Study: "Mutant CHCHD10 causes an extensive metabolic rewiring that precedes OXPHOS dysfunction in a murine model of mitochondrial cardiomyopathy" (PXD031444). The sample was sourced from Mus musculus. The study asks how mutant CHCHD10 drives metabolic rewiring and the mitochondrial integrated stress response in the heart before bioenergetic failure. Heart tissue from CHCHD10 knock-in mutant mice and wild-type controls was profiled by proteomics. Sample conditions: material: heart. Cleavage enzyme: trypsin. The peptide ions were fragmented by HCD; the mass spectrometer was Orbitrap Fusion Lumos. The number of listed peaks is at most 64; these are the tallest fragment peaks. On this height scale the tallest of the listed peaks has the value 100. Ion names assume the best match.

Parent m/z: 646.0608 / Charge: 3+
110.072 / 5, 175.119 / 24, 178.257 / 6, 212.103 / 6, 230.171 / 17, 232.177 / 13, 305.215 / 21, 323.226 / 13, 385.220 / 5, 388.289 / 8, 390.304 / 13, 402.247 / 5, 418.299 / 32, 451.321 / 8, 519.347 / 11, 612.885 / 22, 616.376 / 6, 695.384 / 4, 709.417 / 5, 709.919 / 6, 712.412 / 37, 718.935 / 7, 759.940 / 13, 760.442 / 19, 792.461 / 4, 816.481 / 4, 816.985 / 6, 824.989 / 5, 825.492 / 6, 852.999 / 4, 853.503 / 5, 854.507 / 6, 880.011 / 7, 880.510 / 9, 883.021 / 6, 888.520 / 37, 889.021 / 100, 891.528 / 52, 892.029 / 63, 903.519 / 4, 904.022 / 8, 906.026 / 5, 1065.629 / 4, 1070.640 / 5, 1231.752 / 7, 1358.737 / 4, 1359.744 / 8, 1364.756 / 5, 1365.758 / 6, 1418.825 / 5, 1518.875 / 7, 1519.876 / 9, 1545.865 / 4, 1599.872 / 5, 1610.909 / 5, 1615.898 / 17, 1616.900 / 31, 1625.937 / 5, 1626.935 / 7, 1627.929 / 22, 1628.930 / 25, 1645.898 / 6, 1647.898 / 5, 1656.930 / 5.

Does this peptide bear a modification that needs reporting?
Yes. The peptide carries the following: a TMTpro tag on the N-terminus and a TMTpro tag on K5.

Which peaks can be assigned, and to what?
712.412 -> y6, 418.299 -> b1, 175.119 -> y1, 612.885 -> b5²⁺, 305.215 -> cleaved tag, 760.442 -> y10²⁺+i, 390.304 -> a1, 759.940 -> y10²⁺, 519.347 -> b2, 1519.876 -> y10+i, 1231.752 -> y8, 1518.875 -> y10, 709.919 -> b7-NH3²⁺, 816.985 -> b9-NH3²⁺+i, 825.492 -> b9²⁺+i, 616.376 -> y8²⁺, 385.220 -> y3-NH3, 824.989 -> b9²⁺, 709.417 -> y9²⁺, 402.247 -> y3, 1418.825 -> b7-NH3, 792.461 -> b4, 695.384 -> y6-NH3, 816.481 -> b9-NH3²⁺

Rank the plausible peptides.
1. [+304.2071]-ITWSK[+304.2071]PNVNLR [confident, 99%]

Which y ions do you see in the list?
y1, y3, y6, y8, y9 and y10.

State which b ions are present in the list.
b1, b2, b4, b5 and b9.

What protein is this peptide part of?
Titin (Ttn, A2ASS6), residues 21514 to 21524.

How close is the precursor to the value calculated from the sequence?
The error is +2.8 ppm, given a calculated m/z of 646.0590.